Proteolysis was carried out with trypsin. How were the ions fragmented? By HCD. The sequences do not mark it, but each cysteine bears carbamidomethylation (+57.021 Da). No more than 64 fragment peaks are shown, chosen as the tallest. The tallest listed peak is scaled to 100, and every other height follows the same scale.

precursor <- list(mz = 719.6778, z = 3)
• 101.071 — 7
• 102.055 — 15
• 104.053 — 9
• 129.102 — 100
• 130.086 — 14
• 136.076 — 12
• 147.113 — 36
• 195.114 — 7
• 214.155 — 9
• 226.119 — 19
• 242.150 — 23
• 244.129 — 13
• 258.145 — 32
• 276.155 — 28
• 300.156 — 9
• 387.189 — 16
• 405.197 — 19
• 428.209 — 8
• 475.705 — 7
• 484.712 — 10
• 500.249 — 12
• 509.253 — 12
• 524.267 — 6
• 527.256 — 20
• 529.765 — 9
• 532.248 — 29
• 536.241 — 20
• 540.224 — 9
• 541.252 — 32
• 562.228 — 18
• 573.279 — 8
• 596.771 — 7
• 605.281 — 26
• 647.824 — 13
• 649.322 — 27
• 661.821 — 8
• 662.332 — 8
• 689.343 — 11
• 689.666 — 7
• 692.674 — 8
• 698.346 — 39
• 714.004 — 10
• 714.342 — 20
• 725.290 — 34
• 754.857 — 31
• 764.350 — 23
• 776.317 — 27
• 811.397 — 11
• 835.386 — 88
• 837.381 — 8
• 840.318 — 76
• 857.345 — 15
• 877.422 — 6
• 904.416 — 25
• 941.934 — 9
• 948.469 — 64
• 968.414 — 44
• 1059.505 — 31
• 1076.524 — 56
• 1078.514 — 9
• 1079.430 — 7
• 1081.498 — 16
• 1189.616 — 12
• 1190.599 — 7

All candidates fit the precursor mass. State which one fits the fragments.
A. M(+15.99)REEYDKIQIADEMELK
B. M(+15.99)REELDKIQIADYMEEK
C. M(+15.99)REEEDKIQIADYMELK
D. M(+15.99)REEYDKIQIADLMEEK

Answer D: M(+15.99)REEYDKIQIADLMEEK.

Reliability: near certain, 99%
Peak annotations: 129.102 [y1-H2O], 835.386 [y7], 840.318 [b6], 948.469 [y8], 1076.524 [y9], 968.414 [b7], 698.346 [precursor-CH4SO+++], 147.113 [y1], 725.290 [b5], 541.252 [b8++], 258.145 [y2-H2O], 754.857 [b12++], 1059.505 [y9-NH3], 532.248 [b8-H2O++], 276.155 [y2], 649.322 [y5], 776.317 [b6-CH4SO], 605.281 [b9++], 904.416 [b7-CH4SO], 764.350 [y6], 242.150 [internal-IQ], 714.342 [precursor-NH3+++ isotope], 536.241 [y4], 405.197 [y3], 562.228 [b4], 387.189 [y3-H2O], 1081.498 [b8], 102.055 [imm(E)], 130.086 [y1-NH3], 244.129 [internal-DK], 136.076 [imm(Y)], 1189.616 [y10], 811.397 [b13++], 484.712 [b7++], 714.004 [precursor-NH3+++], 300.156 [internal-IAD], 214.155 [internal-IQ-CO], 529.765 [y9-H2O++], 104.053 [imm(M)], 661.821 [b10++], 596.771 [b9-NH3++], 101.071 [imm(Q)], 475.705 [b7-H2O++]